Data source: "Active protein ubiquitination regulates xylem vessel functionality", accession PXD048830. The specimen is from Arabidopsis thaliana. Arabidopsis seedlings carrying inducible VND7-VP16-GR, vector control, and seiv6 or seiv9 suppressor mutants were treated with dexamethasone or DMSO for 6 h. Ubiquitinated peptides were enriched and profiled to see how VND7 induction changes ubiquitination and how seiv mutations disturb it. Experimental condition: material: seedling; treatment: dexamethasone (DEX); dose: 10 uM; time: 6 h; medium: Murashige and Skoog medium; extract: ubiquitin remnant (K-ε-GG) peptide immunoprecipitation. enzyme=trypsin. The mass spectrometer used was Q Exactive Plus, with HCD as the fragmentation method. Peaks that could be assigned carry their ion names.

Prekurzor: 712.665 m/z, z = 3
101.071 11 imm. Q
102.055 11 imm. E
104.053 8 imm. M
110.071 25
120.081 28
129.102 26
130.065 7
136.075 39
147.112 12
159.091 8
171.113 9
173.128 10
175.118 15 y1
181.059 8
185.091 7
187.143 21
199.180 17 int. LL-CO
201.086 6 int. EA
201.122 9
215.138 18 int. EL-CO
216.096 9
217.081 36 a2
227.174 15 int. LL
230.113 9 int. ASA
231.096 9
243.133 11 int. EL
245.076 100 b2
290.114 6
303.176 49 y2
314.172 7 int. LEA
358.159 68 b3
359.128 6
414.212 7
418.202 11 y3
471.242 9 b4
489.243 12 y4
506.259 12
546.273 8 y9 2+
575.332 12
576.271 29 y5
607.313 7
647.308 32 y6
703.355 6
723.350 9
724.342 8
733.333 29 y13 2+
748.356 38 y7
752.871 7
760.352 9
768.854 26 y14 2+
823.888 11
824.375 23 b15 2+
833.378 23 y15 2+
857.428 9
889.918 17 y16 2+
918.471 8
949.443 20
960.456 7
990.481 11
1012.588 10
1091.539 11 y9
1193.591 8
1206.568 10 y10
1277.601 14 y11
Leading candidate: DELLEAGMADTK[+114.0429]TASADQR - 0.99
Modifications: a diglycine remnant of ubiquitin on K12
Chemical formula: C85H142N26O36S
Calculated mass: 2134.9801 Da
Intensity explained: 63%
Cleavages seen: 15 of 18
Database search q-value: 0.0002